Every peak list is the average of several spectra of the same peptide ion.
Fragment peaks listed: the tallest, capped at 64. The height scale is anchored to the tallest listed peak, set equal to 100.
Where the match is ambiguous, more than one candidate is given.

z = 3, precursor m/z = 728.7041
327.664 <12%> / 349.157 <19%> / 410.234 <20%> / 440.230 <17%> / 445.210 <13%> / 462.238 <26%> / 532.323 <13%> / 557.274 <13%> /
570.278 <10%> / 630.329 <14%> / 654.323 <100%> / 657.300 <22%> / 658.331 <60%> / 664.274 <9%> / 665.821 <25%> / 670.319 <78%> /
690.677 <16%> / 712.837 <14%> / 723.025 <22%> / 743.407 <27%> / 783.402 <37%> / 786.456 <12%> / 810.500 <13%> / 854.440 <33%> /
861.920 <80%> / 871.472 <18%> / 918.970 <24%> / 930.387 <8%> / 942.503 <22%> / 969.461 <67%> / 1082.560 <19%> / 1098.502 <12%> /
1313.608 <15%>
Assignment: NPHLPAIQAC(cam)IDAITEHQR (0.99)
Cleavages seen: 14 of 18 | Residues whose order the peaks leave open: P5-A6, T15-E16, H17-R19
What each peak is: 440.230: y3, 670.319: y5, 783.402: y6, 854.440: y7, 969.461: y8, 1082.560: y9, 1313.608: y11, 657.300: y11 2+, 861.920: y15 2+, 658.331: y17 3+, 690.677: y18 3+, 349.157: b3, 462.238: b4, 630.329: b6, 743.407: b7, 871.472: b8, 942.503: b9, 665.821: b12 2+, 445.210: b4-NH3, 723.025: parent-NH3 3+, 410.234: internal-PAIQ

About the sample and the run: The sample was taken from Zea mays. Peptide fragmentation: CID.